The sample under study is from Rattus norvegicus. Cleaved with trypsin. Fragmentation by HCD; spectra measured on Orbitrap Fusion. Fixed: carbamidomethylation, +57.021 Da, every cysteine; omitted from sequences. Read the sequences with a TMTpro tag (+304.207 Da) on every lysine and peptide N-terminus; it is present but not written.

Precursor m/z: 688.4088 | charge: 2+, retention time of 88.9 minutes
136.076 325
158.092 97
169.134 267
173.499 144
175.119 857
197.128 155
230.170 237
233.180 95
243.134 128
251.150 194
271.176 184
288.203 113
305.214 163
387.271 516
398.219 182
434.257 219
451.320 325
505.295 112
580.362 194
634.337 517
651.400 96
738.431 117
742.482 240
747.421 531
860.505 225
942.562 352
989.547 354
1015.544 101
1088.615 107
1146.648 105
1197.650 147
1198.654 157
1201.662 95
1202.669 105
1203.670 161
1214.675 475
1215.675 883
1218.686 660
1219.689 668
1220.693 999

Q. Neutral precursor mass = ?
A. 1374.803 Da; that is (m/z − 1.00728) times 2.

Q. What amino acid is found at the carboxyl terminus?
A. It is arginine (R).

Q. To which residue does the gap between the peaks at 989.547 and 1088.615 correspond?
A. The difference is 99.068, which corresponds to valine (V), residue mass 99.068.

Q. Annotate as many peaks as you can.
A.
  175.12 y1
  288.20 y2
  387.27 y3
  742.48 y6
  942.56 y8
  434.26 b1
  505.30 b2
  634.34 b3
  747.42 b4
  860.51 b5
  989.55 b6
  1088.62 b7
  158.09 y1-NH3
  271.18 y2-NH3
  305.21 cleaved tag

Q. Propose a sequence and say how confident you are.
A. {"EAEILEVLR": "secure"}

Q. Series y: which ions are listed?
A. y1, y2, y3, y6 and y8.

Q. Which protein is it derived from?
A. Oxygen-dependent coproporphyrinogen-III oxidase, mitochondrial (Cpox, Q3B7D0), residues 428 to 436.

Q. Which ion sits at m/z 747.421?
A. m/z 747.421: b4, the first 4 residues (EAEI), charge 1+.

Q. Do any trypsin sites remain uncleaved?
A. Missed cleavages: none.